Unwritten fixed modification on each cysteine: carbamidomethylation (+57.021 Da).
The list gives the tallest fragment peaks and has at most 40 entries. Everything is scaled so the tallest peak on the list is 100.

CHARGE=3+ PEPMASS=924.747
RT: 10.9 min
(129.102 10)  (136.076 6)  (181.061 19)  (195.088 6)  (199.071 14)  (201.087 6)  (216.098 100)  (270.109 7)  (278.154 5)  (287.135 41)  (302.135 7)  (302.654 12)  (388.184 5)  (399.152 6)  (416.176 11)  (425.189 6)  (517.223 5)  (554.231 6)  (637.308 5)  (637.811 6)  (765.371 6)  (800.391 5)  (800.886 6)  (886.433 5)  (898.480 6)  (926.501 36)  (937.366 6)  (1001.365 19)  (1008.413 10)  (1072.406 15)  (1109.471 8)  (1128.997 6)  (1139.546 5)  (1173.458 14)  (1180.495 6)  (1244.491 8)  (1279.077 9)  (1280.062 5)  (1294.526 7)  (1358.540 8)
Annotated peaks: 129.10 -> y1-H2O | 136.08 -> imm(Y) | 195.09 -> internal GH | 199.07 -> b2-NH3 | 201.09 -> internal AE | 216.10 -> b2 | 270.11 -> b3-NH3 | 278.15 -> y2 | 287.14 -> b3 | 302.14 -> internal AET | 388.18 -> a4 | 399.15 -> b4-NH3 | 416.18 -> b4 | 425.19 -> y3 | 517.22 -> b5 | 554.23 -> y4 | 800.39 -> b15^2 | 800.89 -> b15^2 isotope | 886.43 -> b17^2 | 1001.37 -> y8 | 1008.41 -> y9-CH4SO | 1072.41 -> y9 | 1173.46 -> y10 | 1180.50 -> y11-CH4SO | 1244.49 -> y11 | 1279.08 -> y23^2 | 1358.54 -> y12
Likeliest peptide: SQAETGEIKGHYLNATAGTCEEM(ox)MK
ID confidence: leaning
Not ruled out: SQAETGEIKGHYLNATAGTCEEMM(ox)K (doubtful)

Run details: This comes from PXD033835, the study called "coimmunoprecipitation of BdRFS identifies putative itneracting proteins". Derived from Brachypodium distachyon. Conditions of this sample: material: leaf; health: healthy; extract: co-immunoprecipitation eluate, in-gel trypsin digest. The protease here was trypsin. Run on Q Exactive HF, fragmented with HCD.